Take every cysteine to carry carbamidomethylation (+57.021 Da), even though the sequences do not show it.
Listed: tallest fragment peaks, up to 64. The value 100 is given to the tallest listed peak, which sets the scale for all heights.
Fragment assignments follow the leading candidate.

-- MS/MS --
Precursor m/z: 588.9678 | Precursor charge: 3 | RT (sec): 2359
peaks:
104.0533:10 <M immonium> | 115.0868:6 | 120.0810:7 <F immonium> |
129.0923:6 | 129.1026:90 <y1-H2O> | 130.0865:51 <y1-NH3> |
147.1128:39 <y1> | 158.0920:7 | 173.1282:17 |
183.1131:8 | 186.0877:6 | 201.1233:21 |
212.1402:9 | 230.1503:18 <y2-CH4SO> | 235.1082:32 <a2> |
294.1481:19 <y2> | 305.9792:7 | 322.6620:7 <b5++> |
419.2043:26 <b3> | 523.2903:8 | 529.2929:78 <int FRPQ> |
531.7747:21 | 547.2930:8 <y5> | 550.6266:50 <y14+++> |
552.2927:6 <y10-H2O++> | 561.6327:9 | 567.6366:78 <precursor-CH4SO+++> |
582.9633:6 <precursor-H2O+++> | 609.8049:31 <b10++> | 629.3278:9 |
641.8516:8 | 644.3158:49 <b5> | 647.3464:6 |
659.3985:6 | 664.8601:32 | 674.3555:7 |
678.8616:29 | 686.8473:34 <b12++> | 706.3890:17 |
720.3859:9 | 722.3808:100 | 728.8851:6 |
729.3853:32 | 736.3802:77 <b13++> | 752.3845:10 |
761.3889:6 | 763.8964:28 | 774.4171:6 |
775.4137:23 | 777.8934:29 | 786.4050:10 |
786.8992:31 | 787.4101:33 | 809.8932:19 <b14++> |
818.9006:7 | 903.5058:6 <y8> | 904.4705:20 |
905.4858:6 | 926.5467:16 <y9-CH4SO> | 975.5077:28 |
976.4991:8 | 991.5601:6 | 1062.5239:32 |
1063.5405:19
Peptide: DFRPQMSTVRPGVM[+15.9949]K [very strong, 99%]
Elemental formula: C75H125N23O22S2; Theoretical neutral mass: 1763.8811 Da; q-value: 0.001; Protein's organism: Clostridioides difficile; Measured neutral mass: 1763.882 Da; Order not fixed by the main ion series: F2-R3, P4-Q5, M6-S7, T8-R10, P11-G12

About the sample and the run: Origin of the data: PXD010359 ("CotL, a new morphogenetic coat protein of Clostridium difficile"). Source species: Clostridioides difficile 630. The sample: strain: 630; material: spores; extract: total spore proteins, urea 8 M. Digestion protease: trypsin. The fragmentation method was HCD, and the measurements were made on Q Exactive HF.